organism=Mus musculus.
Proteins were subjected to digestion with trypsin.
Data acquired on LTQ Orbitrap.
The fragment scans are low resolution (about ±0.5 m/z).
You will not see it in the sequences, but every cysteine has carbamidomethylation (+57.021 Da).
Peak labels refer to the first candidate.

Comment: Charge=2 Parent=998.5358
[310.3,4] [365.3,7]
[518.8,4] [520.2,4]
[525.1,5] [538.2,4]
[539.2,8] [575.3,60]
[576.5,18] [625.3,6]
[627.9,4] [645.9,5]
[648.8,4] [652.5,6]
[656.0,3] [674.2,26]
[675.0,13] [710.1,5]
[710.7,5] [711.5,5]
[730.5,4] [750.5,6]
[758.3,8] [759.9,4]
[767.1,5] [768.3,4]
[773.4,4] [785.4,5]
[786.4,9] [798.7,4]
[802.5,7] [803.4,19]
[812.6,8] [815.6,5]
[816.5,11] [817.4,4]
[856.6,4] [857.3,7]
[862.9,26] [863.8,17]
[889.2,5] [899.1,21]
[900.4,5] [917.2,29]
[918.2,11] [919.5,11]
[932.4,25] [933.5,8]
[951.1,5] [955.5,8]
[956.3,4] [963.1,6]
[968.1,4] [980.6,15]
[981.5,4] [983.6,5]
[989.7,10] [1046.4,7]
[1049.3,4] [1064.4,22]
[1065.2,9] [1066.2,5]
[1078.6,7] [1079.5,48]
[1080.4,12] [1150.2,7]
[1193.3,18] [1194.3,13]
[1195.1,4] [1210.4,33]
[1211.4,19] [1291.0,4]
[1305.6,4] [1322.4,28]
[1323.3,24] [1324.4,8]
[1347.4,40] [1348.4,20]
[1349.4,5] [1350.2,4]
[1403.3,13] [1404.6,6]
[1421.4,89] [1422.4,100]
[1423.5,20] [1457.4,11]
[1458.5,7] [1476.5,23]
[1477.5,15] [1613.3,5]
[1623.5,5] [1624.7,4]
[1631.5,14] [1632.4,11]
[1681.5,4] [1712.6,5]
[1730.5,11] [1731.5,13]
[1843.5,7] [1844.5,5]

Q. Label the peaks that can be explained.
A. y5 at 575.3, y6 at 674.2, y7 at 803.4, y8 at 932.4, y9 at 1079.5, y10 at 1210.4, y11 at 1347.4, y12 at 1476.5, y13 at 1623.5, y14²⁺ at 862.9, y15²⁺ at 919.5, b5 at 520.2, b8 at 917.2, b9 at 1064.4, b10 at 1193.3, b11 at 1322.4, b12 at 1421.4, b14 at 1631.5, b14²⁺ at 816.5, b15 at 1730.5, y7-H2O at 785.4, b8-H2O at 899.1, b9-H2O at 1046.4, b12-H2O at 1403.3, b15-H2O at 1712.6, a8 at 889.2, y7-NH3 or b7 at 786.4, precursor-H2O²⁺ at 989.7, y5 isotope at 576.5, y6 isotope at 675.0, b8 isotope at 918.2, y8 isotope at 933.5, b9 isotope at 1065.2, y9 isotope at 1080.4, b10 isotope at 1194.3, y10 isotope at 1211.4, b11 isotope at 1323.3, y11 isotope at 1348.4, y12 isotope at 1477.5, y13 isotope at 1624.7, b14 isotope at 1632.4, b15 isotope at 1731.5

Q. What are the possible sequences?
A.
- ASITFEHMFEEVPIVIK[Label:13C(6)]	secure, 99%

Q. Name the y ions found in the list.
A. y5, y6, y7, y8, y9, y10, y11, y12, y13, y14 and y15.